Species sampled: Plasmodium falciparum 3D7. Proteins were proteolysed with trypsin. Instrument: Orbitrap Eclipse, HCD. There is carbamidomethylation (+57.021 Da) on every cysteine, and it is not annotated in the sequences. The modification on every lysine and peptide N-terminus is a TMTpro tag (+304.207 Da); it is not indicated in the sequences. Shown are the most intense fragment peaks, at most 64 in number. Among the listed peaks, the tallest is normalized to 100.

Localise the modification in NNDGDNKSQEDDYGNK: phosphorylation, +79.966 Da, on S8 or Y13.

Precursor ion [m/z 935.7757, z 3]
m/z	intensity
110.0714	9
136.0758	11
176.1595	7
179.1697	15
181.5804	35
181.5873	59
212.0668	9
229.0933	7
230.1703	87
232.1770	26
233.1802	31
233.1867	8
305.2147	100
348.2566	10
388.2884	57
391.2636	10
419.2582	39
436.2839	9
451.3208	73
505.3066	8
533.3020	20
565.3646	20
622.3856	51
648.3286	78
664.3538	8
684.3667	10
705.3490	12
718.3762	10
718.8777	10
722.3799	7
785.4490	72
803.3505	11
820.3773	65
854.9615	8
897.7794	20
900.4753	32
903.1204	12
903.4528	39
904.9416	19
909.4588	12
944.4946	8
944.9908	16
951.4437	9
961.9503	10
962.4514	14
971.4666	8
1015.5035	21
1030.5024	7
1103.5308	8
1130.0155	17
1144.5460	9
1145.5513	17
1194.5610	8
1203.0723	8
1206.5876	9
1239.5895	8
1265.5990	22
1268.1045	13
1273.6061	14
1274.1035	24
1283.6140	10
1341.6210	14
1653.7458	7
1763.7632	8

The modification is placed on S8, which gives NNDGDNKS[+79.9663]QEDDYGNK. Supporting ion data: y4 at 785.4490, y5 at 900.4753 and y6 at 1015.5035. Fit: S8, not Y13.

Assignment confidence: 0.99
Explained peaks:
ion	m/z
immonium Y	136.0758
whole tag	305.2147
a1	391.2636
b1	419.2582
y1	451.3208
a2	505.3066
b2	533.3020
y2	565.3646
y3	622.3856
b3	648.3286
b4	705.3490
b8-H3PO4²⁺	718.3762
b8-H3PO4²⁺+i	718.8777
y4	785.4490
b5-NH3	803.3505
b5	820.3773
y5	900.4753
parent-H3PO4³⁺	903.1204
y11-H3PO4²⁺	944.4946
y11-H3PO4²⁺+i	944.9908
b12-H3PO4²⁺	961.9503
b12-H3PO4²⁺+i	962.4514
y6	1015.5035
y7	1144.5460
y9-H3PO4	1341.6210